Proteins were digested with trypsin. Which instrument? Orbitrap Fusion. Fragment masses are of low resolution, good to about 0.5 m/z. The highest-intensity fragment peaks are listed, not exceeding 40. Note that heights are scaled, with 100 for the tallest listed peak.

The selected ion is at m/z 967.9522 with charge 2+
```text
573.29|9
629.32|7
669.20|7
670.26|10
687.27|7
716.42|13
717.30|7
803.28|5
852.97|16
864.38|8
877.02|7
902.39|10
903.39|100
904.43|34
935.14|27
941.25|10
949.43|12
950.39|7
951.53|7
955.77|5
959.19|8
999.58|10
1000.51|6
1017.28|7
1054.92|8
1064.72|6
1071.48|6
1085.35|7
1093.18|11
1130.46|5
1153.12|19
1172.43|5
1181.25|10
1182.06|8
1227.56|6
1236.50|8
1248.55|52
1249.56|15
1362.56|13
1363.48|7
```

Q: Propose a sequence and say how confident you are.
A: TEVGDANPSEAQYISEPK 0.99

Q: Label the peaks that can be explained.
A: 573.29 y5 or b6; 669.20 b7-H2O; 670.26 b7-NH3; 687.27 b7; 803.28 y15 2+; 852.97 y16 2+; 864.38 y7; 1071.48 b11; 1248.55 y11; 1249.56 y11 M+1; 1362.56 y12 or b13